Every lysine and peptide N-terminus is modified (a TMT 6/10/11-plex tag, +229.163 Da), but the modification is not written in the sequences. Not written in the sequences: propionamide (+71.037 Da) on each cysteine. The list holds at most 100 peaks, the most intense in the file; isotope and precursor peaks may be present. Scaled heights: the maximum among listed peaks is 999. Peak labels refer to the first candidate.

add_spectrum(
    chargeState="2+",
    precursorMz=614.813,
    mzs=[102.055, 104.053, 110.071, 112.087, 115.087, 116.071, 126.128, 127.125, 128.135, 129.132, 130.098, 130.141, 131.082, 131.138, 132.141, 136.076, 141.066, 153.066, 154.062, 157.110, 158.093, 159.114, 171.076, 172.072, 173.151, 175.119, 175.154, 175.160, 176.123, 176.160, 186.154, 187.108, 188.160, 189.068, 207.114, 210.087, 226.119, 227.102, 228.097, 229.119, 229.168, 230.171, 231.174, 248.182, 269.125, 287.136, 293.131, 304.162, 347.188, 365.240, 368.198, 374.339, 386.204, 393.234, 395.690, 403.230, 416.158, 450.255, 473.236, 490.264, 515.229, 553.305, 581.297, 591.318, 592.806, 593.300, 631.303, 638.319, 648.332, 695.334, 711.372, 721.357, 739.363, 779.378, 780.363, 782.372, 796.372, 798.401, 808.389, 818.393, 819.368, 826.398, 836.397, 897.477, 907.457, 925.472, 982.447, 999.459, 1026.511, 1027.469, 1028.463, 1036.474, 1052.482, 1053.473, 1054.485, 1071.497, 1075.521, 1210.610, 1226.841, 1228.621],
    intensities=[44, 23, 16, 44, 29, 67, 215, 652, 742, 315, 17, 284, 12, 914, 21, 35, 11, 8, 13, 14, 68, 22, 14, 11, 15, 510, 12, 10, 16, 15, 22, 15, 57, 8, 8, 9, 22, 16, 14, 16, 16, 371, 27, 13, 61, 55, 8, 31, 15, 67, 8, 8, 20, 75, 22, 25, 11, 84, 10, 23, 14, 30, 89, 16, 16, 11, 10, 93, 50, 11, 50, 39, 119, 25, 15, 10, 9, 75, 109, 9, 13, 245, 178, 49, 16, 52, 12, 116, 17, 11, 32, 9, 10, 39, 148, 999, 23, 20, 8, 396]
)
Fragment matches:
| m/z | ion |
|---|---|
| 175.119 | y1 |
| 304.162 | y2 |
| 403.230 | y3 |
| 490.264 | y4 |
| 648.332 | y6 |
| 779.378 | y7 |
| 836.397 | y8 |
| 393.234 | b1 |
| 450.255 | b2 |
| 581.297 | b3 |
| 638.319 | b4 |
| 739.363 | b5 |
| 826.398 | b6 |
| 925.472 | b7 |
| 157.110 | y1-H2O |
| 158.093 | y1-NH3 |
| 287.136 | y2-NH3 |
| 386.204 | y3-NH3 |
| 473.236 | y4-NH3 |
| 631.303 | y6-NH3 |
| 819.368 | y8-NH3 |
| 721.357 | b5-H2O |
| 808.389 | b6-H2O |
| 907.457 | b7-H2O |
| 365.240 | a1 |
| 553.305 | a3 |
| 711.372 | a5 |
| 798.401 | a6 |
| 897.477 | a7 |
| 1228.621 | p |
| 159.114 | int SV-CO |
| 187.108 | int SV |
| 189.068 | int GM |
| 229.119 | int VE |
| 102.055 | Imm-E |
| 104.053 | Imm-M |
| 112.087 | Imm-R-NH3 |
| 136.076 | Imm-Y |
| 230.171 | intact tag |
| 126.128 | reporter |
| 127.125 | reporter |
| 128.135 | reporter |
| 129.132 | reporter |
| 130.141 | reporter |
| 131.138 | reporter |
| 132.141 | reporter M+1 |
| 176.123 | y1 M+1 |
| 231.174 | intact tag M+1 |
Sequence: YGMGTSVER, firm
Modifications: only the fixed ones | Calculated monoisotopic mass: 1227.6121 Da | Protein's organism: Mus musculus | Observed mass: 1227.611 Da

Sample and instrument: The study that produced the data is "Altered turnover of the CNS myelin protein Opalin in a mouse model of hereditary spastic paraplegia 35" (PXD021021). The sample analysed here came from Mus musculus. Cleavage enzyme: trypsin. Spectra from LTQ Orbitrap Velos. Fragment m/z values are singly charged equivalents where a charge could be assigned, and as recorded otherwise.